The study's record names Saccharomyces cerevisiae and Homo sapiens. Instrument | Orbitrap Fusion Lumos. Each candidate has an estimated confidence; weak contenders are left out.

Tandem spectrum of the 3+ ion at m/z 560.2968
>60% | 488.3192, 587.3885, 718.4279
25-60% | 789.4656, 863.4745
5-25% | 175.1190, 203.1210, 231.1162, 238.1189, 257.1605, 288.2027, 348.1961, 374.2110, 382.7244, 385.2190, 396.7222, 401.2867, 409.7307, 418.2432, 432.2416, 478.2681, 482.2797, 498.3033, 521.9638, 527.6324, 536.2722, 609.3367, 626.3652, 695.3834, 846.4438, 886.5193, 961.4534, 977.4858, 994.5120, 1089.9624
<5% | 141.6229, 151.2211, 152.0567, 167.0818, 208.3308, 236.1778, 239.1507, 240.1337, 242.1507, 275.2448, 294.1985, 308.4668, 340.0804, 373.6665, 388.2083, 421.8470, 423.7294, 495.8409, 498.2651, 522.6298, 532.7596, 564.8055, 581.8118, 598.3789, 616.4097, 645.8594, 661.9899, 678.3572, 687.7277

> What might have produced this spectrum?
KQQIQS(ph)PAMVSILR [99%]

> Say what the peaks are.
y1 at 175.1190, y2 at 288.2027, y3 at 401.2867, y4 at 488.3192, y5 at 587.3885, y5++ at 294.1985, y6 at 718.4279, y7 at 789.4656, y8 at 886.5193, b2 at 257.1605, b3 at 385.2190, b4 at 498.3033, b5 at 626.3652, b8 at 961.4534, y9-H3PO4++ at 478.2681, b2-H2O at 239.1507, b2-NH3 at 240.1337, b5-NH3 at 609.3367, b6-H3PO4 at 695.3834, b6-H3PO4++ at 348.1961, b7-H3PO4++ at 396.7222, b8-H3PO4 at 863.4745, b8-H3PO4++ at 432.2416, b9-H3PO4 at 994.5120, p-H3PO4+++ at 527.6324, internal MV-CO at 203.1210, internal MV at 231.1162, internal QI at 242.1507, internal QQIQ at 498.2651

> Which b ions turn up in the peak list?
b2, b3, b4, b5 and b8.

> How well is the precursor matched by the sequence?
That is an error of +2.9 ppm, since the calculated m/z is 560.2952.